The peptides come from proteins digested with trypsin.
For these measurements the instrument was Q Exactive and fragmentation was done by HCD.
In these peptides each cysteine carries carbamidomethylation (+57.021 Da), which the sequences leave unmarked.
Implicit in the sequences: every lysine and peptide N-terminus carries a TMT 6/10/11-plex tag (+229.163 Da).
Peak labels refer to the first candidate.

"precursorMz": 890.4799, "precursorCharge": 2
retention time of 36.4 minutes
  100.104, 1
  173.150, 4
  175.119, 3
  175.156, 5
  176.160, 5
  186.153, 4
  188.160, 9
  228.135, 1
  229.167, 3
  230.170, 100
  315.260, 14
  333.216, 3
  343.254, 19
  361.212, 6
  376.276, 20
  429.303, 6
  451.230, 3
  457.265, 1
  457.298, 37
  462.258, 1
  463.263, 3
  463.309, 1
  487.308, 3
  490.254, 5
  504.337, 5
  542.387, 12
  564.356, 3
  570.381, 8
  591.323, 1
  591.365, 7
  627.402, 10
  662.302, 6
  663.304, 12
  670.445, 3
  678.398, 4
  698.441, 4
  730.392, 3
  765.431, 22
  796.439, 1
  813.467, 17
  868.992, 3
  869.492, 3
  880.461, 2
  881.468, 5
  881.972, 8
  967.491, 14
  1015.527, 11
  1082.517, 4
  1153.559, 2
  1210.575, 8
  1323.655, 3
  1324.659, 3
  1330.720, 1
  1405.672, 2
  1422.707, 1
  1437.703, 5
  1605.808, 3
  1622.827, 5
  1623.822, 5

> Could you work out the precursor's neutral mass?
1778.945 Da [(m/z − 1.00728) × 2].

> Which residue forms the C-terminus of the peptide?
K = lysine.

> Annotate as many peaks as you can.
376.28: y1 | 504.34: y2 | 591.37: y3 | 678.40: y4 | 765.43: y5 | 880.46: y6 | 967.49: y7 | 1082.52: y8 | 1153.56: y9 | 1210.58: y10 | 1323.66: y11 | 1437.70: y12 | 343.25: b1 | 457.30: b2 | 570.38: b3 | 627.40: b4 | 698.44: b5 | 813.47: b6 | 1015.53: b8 | 487.31: y2-NH3 | 796.44: b6-NH3 | 315.26: a1 | 429.30: a2 | 542.39: a3 | 670.45: a5 | 881.47: parent-H2O^2 | 881.97: parent-NH3^2 | 228.14: internal-NL | 230.17: intact tag | 1324.66: y11+i

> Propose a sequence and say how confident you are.
LNLGADSDSSSQK [confident, 99%]

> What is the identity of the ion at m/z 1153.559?
m/z 1153.559 represents y9, namely the last 9 residues (ADSDSSSQK), charge 1+.